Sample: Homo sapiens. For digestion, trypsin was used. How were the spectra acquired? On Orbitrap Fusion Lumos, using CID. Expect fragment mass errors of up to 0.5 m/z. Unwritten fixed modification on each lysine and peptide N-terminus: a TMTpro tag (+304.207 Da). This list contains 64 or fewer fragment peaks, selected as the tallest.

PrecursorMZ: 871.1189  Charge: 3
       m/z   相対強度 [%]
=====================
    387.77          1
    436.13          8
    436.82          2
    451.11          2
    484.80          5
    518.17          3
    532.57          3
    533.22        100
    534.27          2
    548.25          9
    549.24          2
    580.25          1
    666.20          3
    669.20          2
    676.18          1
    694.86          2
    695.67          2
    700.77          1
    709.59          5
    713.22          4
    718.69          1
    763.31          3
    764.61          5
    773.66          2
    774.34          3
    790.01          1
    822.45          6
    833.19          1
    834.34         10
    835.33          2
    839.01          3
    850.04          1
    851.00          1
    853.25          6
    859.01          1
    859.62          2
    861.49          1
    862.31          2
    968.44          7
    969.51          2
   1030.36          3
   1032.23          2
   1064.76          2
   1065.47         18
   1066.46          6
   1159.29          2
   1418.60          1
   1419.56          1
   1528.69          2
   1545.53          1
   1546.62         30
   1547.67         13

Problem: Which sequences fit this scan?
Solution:
- EEAEAPVEDGSQPPPPEPK (confidence 0.99)

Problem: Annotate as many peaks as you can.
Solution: 436.13 (y5++), 484.80 (y6++), 533.22 (y7++), 548.25 (y2+), 549.24 (y2+ iso1), 666.20 (b10++), 709.59 (b11++), 763.31 (b4+), 774.34 (y4+), 822.45 (b13++), 834.34 (b5+), 835.33 (b5+ iso1), 968.44 (y6+), 969.51 (y6+ iso1), 1030.36 (b7+), 1065.47 (y7+), 1066.46 (y7+ iso1), 1418.60 (b11+), 1419.56 (b11+ iso1), 1528.69 (b12-H2O+), 1546.62 (b12+), 1547.67 (b12+ iso1)

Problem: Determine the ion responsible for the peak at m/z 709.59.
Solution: The m/z 709.59 peak is b11++, meaning the first 11 residues (EEAEAPVEDGS), charge 2+.

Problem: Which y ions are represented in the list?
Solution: y2, y4, y5, y6 and y7.

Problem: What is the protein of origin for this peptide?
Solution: Hypoxia up-regulated protein 1 (HYOU1, Q9Y4L1), residues 624 to 642.